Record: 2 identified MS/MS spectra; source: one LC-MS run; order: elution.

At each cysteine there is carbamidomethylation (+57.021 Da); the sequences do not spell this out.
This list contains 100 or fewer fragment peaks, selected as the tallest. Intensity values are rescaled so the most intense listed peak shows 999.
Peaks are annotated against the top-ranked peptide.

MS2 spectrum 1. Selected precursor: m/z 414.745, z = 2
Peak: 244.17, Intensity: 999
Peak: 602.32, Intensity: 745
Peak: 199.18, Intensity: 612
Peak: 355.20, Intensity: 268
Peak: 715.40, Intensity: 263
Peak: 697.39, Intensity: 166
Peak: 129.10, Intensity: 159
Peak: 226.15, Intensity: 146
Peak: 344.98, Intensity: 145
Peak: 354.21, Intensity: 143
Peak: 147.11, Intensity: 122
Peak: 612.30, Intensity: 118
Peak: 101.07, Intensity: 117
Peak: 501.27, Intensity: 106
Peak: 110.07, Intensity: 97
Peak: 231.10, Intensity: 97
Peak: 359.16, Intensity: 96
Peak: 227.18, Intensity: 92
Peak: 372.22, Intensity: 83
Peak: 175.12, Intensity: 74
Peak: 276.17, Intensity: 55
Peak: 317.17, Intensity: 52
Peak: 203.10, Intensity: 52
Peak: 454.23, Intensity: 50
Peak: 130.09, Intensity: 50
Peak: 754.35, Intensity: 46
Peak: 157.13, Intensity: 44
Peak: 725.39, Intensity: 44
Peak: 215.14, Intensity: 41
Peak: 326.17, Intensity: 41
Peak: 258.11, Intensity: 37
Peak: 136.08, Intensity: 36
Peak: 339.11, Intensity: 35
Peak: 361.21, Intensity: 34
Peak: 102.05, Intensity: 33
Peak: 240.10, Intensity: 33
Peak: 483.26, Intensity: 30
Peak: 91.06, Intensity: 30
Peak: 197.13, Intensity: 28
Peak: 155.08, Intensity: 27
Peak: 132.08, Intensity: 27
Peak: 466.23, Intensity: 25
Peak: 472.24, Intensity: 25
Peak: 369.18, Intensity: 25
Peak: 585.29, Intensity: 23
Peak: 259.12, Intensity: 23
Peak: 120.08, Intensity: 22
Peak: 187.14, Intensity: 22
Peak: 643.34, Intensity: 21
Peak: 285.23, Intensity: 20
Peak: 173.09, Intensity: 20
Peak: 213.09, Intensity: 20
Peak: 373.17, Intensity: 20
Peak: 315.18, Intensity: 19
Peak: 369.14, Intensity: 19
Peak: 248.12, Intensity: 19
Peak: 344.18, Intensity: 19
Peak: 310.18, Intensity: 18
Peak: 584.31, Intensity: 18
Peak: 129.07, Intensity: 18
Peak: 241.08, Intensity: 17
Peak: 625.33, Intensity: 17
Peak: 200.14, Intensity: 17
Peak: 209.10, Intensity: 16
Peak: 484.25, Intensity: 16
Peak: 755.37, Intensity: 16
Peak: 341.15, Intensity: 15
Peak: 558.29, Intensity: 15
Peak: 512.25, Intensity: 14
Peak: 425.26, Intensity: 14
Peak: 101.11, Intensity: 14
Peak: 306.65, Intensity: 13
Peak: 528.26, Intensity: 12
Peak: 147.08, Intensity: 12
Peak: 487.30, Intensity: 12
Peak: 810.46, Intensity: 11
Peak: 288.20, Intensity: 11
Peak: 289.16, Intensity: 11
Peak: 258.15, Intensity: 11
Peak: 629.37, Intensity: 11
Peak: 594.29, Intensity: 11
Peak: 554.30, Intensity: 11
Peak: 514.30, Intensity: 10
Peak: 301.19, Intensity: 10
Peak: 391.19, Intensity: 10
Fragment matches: 101.07 = imm(Q), 101.11 = imm(K), 102.05 = imm(E), 129.10 = y1-H2O, 130.09 = y1-NH3, 147.11 = y1, 187.14 = LT-CO internal, 197.13 = LT-H2O internal, 199.18 = a2, 203.10 = TE-CO internal, 213.09 = TE-H2O internal, 215.14 = LT internal, 226.15 = y2-H2O, 227.18 = b2, 231.10 = TE internal, 240.10 = EQ-H2O internal, 244.17 = y2, 258.11 = EQ internal, 326.17 = LTE-H2O internal, 341.15 = TEQ-H2O internal, 344.18 = LTE internal, 354.21 = y3-H2O, 355.20 = y3-NH3, 359.16 = TEQ internal, 372.22 = y3, 472.24 = LTEQ internal, 483.26 = y4-H2O, 501.27 = y4, 584.31 = y5-H2O, 585.29 = y5-NH3, 602.32 = y5, 697.39 = y6-H2O, 715.40 = y6
Shortlist:
  LLTEQPK, probability 0.98
Calculated monoisotopic mass: 827.4753 Da
Explained intensity: 76%
Bond coverage: 6 of 6
Protein: Uncharacterized protein (g.8855, A0A1B6H493)

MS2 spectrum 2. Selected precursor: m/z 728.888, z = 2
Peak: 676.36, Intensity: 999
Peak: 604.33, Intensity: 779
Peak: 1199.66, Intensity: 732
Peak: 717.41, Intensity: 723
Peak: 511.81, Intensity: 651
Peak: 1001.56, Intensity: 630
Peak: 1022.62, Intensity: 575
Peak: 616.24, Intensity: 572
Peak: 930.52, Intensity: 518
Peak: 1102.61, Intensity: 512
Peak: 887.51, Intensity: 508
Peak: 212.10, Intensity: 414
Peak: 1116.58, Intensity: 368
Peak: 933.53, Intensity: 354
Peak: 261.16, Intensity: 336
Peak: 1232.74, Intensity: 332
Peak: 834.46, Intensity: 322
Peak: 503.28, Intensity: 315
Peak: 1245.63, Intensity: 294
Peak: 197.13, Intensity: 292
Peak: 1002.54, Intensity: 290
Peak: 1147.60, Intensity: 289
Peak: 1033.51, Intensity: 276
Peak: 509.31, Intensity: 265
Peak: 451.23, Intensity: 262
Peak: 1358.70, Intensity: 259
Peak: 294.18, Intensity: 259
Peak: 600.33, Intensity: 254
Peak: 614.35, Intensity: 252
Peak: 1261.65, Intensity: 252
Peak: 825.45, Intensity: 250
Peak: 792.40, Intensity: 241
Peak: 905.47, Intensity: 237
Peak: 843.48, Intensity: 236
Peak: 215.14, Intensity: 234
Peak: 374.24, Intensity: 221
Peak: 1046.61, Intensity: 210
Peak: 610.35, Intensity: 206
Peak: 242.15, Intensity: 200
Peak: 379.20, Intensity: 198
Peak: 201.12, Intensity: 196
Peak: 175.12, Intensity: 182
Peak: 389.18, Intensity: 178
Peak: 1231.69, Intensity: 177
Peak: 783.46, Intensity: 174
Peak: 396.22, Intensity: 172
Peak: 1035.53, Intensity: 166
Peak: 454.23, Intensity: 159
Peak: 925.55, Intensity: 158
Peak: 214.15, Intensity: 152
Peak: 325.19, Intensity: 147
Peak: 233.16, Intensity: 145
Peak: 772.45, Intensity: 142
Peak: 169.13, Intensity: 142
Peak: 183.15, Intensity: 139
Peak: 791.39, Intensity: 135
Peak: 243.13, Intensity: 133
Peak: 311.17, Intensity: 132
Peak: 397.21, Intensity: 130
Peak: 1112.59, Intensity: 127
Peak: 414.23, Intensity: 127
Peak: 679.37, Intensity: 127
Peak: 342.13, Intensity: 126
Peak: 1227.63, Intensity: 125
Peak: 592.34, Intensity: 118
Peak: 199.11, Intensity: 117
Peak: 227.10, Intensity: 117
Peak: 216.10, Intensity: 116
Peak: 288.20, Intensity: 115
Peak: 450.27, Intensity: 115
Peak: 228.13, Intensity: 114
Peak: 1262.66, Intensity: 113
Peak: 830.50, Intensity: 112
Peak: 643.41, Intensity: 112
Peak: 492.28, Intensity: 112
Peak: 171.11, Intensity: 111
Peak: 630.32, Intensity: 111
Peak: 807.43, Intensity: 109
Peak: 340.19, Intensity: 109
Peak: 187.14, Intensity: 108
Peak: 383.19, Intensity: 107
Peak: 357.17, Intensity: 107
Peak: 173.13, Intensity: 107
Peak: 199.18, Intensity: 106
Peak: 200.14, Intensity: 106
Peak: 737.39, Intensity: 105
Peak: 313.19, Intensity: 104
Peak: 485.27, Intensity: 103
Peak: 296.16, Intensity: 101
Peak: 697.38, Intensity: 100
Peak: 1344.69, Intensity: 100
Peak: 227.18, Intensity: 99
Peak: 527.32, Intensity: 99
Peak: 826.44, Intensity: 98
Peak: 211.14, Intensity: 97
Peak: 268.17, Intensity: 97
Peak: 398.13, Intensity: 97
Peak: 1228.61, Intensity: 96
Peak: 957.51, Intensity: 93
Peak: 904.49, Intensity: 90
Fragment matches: 169.13 = a2, 197.13 = b2, 294.18 = y2, 311.17 = b3, 450.27 = y4, 676.36 = y6, 791.39 = y7, 1033.51 = y9
Shortlist:
  VPNIEIDPEGVFK, probability 0.90
Calculated monoisotopic mass: 1455.7609 Da
Explained intensity: 10%
Bond coverage: 7 of 12
Protein: Sex-regulated protein janus-A (g.13658, A0A1B6H1Q8)
Probably co-isolated: QLATITSQVENDGLITELNK (3+), giving 242.15 = b2, 261.16 = y2, 313.19 = b3, 374.24 = y3, 414.23 = b4, 503.28 = y4, 527.32 = b5, 604.33 = y5, 717.41 = y6, 830.50 = y7, 1002.54 = y9, 1245.63 = y11, 1344.69 = y12

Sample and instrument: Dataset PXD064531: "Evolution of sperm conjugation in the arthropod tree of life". Sample conditions: organism: Cuerna striata; material: spermatostyles (pooled from several males); extract: SDS-PAGE gel slice, in-gel tryptic digest; fraction: gel slice 4. Protein digestion was performed with trypsin. Spectra from Orbitrap Fusion Lumos.